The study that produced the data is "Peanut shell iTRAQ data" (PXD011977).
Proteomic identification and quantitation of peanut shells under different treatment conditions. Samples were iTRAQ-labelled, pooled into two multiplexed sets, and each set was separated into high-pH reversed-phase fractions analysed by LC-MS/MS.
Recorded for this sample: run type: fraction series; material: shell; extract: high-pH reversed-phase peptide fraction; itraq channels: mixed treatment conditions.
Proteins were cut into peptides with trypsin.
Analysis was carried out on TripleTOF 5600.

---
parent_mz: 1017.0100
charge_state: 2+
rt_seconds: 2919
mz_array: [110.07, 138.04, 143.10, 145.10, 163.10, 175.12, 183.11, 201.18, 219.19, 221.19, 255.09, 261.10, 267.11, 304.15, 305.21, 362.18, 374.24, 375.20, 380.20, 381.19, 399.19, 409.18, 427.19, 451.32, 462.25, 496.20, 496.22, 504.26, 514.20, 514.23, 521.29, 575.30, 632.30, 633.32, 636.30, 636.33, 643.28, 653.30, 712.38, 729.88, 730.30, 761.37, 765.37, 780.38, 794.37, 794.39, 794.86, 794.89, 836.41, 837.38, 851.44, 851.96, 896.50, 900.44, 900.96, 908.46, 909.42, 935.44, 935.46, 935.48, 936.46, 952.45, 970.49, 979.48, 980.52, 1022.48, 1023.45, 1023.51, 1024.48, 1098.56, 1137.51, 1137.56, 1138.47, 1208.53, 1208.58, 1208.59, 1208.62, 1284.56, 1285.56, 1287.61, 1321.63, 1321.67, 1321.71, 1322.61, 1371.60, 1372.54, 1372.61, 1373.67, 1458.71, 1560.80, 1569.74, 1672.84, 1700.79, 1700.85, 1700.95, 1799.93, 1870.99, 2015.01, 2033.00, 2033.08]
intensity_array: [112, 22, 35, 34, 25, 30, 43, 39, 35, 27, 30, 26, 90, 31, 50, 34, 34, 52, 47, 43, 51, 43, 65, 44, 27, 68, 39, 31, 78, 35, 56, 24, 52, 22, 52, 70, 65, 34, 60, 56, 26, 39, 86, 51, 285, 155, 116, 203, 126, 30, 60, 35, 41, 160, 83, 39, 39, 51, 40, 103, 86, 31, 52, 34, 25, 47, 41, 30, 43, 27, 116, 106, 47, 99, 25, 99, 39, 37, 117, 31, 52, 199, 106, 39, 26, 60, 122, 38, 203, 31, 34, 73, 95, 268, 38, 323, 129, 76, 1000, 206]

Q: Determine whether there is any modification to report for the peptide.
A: Yes, an iTRAQ 8-plex tag on the N-terminus.

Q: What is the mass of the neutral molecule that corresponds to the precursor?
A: By the relation M = (m/z − 1.00728) × 2, M is 2032.005 Da.

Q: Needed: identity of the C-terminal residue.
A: G (glycine).

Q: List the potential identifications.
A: [iTRAQ8plex]-SEDEAVSDAIHEIVASG, probability 99%

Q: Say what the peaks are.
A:
ion	m/z
imm(H)	110.07
intact tag	305.21
b2	521.29
y6	575.30
b3	636.30
b12^2	794.37
b5	836.41
y9	896.50
b14^2	900.44
b6	935.46
b16-H2O^2	970.49
b16^2	979.48
b7	1022.48
y11	1098.56
b8	1137.51
b10	1321.63
b11	1458.71
b12-H2O	1569.74
a13	1672.84
b13	1700.85
b14	1799.93
p	2033.00

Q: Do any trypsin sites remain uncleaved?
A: There are none.